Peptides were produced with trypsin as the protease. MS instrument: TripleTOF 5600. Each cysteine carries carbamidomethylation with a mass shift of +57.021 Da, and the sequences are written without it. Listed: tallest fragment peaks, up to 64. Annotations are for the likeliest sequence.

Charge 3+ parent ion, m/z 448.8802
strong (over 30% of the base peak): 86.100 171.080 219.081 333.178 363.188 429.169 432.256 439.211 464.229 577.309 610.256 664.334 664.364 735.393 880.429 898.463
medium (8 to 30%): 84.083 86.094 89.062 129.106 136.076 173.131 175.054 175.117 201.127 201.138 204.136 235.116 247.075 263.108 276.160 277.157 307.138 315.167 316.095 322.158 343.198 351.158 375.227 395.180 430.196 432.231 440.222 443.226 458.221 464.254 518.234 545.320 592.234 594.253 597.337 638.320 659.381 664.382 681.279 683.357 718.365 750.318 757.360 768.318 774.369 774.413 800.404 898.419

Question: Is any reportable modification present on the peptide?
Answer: Modifications to report: none.

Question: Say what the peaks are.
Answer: 276.160 (y2), 363.188 (y3), 464.229 (y4), 577.309 (y5), 664.364 (y6), 735.393 (y7), 898.463 (y8), 247.075 (b2), 610.256 (b5), 681.279 (b6), 768.318 (b7), 718.365 (y7-NH3), 880.429 (y8-H2O), 316.095 (b3-H2O), 592.234 (b5-H2O), 750.318 (b7-H2O), 219.081 (a2), 86.094 (immonium L/I), 136.076 (immonium Y)

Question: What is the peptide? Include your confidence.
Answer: DMSLYASLTSEK
Confidence in the match: confident
Not ruled out: none in contention

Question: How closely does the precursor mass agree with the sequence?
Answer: Since the calculated m/z is 448.8832, the error works out to -6.8 ppm.

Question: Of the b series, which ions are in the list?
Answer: b2, b5, b6 and b7.